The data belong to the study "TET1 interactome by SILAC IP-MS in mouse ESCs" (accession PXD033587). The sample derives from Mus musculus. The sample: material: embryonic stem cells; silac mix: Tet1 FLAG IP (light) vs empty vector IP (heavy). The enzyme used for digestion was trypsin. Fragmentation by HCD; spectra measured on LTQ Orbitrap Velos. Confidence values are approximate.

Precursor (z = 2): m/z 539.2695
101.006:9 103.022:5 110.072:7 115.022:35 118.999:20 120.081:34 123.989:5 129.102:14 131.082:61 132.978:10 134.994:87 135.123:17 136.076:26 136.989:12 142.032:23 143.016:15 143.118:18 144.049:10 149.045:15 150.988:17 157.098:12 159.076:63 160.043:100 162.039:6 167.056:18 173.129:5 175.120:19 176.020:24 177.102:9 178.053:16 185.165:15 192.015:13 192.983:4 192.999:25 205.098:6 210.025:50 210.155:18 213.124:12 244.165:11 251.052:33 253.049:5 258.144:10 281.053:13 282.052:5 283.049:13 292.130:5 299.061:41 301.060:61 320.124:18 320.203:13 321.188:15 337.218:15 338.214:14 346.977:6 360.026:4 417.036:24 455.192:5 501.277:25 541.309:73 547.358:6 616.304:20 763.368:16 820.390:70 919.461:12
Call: SAVGFDYQGK(+6)
Est. probability: 0.99
Also possible: -
Theoretical neutral mass: 1076.5234 Da
Share of listed intensity explained: 31%
Protein match: Src substrate cortactin (Cttn, Q60598)
Position in protein: 172-181
Observed mass: 1076.524 Da
Residues whose order the peaks leave open: S1-A2, G9-K10
Identified fragments: 820.39: y7, 159.08: b2, 131.08: a2, 120.08: Imm-F, 136.08: Imm-Y, 501.28: y4, 616.30: y5, 320.12: internal GFD, 210.16: y2, 135.12: y1-18, 763.37: y6, 321.19: y3-17, 338.21: y3, 320.20: y3-18, 919.46: y8, 258.14: b3